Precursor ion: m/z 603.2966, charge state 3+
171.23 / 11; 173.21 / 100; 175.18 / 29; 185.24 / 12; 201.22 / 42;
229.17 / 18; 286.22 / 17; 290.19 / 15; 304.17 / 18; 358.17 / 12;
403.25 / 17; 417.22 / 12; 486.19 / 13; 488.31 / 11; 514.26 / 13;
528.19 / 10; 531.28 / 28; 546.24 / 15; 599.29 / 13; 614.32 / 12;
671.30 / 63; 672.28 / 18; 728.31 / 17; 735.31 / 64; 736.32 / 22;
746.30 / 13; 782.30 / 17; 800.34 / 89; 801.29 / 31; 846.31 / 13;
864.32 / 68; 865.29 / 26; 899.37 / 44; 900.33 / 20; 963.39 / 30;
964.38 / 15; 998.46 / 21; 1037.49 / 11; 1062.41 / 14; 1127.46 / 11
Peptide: SLSTDLEVVEGM(+15.99)QIDR
Probability correct: 0.99
Modifications: oxidation on M12
Formula: C74H126N20O30S
Theoretical neutral mass: 1806.8669 Da
Error: +0.6 ppm
Cleavages seen: 9 of 15
Source protein: Chaperonin GroEL 1 (groEL1, Q119S1)
Location: 180-195
Taxon: Trichodesmium erythraeum
Neutral mass: 1806.868 Da
Order not shown by the fragments: S1-L2, S3-E7, G11-M12
Ions assigned: 173.21 a2, 864.32 y7, 735.31 y6, 201.22 b2, 963.39 y8, 175.18 y1, 531.28 y4, 865.29 y7 iso1, 736.32 y6 iso1, 403.25 y3, 728.31 b7-H2O, 290.19 y2, 964.38 y8 iso1, 1062.41 y9, 514.26 y4-NH3, 599.29 b6-H2O, 486.19 b5-H2O, 846.31 y7-H2O, 746.30 b7, 528.19 b10-H2O++

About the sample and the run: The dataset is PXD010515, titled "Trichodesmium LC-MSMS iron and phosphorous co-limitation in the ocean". Origin (species): Trichodesmium erythraeum IMS101. The peptides come from proteins digested with trypsin. These spectra were measured on Orbitrap Fusion. MS2 resolution: low (0.5 m/z tolerance).